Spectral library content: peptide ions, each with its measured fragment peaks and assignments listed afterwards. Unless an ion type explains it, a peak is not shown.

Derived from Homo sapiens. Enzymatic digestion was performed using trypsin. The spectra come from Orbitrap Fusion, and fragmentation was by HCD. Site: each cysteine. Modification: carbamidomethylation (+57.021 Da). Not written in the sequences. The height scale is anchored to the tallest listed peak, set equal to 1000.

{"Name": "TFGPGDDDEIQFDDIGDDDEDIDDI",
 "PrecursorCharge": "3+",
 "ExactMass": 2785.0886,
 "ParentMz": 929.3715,
 "mass_to_charge": [120.081,132.102,229.119,231.062,247.129,344.146,362.156,378.130,475.242,506.189,934.343,1029.421,1030.421,1047.426,1064.390,1103.403,1121.411,1175.487,1234.493,1322.557,1437.594,1552.608,1665.684],
 "intensity": [181,449,151,391,807,335,532,274,128,364,522,183,187,968,196,350,1000,928,121,292,162,654,307],
 "ion": ["imm(F)","y1","y2-H2O","int DD","y2","y3-H2O","y3","int FDD","y4","int QFDD","b9","b10-H2O","b10-H2O isotope","b10","y9","y10-H2O","y10","b11","y11","b12","b13","b14","b15"]}
Assignment confidence: 0.99